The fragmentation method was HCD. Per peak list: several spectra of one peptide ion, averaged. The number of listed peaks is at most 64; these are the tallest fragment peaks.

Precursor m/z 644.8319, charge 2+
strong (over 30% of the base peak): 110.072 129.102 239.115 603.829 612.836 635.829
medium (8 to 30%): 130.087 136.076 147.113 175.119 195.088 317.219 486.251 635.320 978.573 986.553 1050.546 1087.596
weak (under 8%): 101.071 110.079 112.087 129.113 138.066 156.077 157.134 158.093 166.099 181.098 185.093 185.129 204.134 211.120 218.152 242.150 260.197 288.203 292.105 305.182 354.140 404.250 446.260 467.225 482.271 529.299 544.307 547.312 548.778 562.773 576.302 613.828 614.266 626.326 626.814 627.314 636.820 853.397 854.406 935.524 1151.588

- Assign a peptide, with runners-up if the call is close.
  HTDIM[+15.9949]KTEGLK, near certain

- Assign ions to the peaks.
  110.07 imm(H), 129.10 y1-H2O, 130.09 y1-NH3, 147.11 y1, 211.12 a2, 239.12 b2, 260.20 y2, 317.22 y3, 354.14 b3, 446.26 y4, 467.23 b4, 529.30 y5-H2O, 544.31 y10-CH4SO^2, 547.31 y5, 562.77 b10-H2O^2, 576.30 y10^2, 612.84 prec-CH4SO^2, 614.27 b5, 635.83 prec-H2O^2, 935.52 y8, 986.55 y9-CH4SO, 1050.55 y9, 1087.60 y10-CH4SO, 1151.59 y10

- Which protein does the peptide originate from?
  Sulfate adenylyltransferase subunit 2 (cysD, P21156), residues 110 to 120.